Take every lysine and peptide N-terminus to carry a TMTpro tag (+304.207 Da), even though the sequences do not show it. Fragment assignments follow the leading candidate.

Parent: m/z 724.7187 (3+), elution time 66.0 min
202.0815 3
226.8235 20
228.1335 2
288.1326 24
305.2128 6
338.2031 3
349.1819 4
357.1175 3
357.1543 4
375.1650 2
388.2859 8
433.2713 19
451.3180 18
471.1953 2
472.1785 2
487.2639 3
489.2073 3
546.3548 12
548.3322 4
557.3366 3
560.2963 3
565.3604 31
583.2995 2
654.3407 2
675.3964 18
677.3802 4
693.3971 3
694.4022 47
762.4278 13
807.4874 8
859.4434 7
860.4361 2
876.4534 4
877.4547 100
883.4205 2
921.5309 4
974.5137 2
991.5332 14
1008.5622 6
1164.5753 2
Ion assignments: 202.0815 = internal-SN; 228.1335 = internal-NI; 288.1326 = internal-PW(kyn); 305.2128 = intact tag; 357.1543 = internal-PW(kyn)S-H2O; 375.1650 = internal-PW(kyn)S; 433.2713 = b1; 451.3180 = y1; 489.2073 = internal-PW(kyn)SN; 546.3548 = b2; 548.3322 = y2-NH3; 565.3604 = y2; 675.3964 = b3; 677.3802 = y3-NH3; 694.4022 = y3; 762.4278 = b4; 807.4874 = y4; 859.4434 = b5-H2O; 860.4361 = b5-NH3; 877.4547 = b5; 921.5309 = y5; 974.5137 = b6; 991.5332 = y6-NH3; 1008.5622 = y6; 1164.5753 = b7
Candidate: QLESDPW(kyn)SNIENK (high)
PTMs: oxidation to kynurenine on W7; Chemical formula: C82[13C]14H152N20[15N]4O32; Calculated mass: 2171.1356 Da; Mass error: -0.6 ppm; Intensity explained: 85%; Bonds covered: 12 of 12; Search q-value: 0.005; Source protein: Small ribosomal subunit protein bS1 (rpsA, Q6MP05); Residues: 468-480; Species: Bdellovibrio bacteriovorus; Residues the ladder does not order: none

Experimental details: The digesting enzyme was trypsin. Instrument used: Orbitrap Fusion Lumos.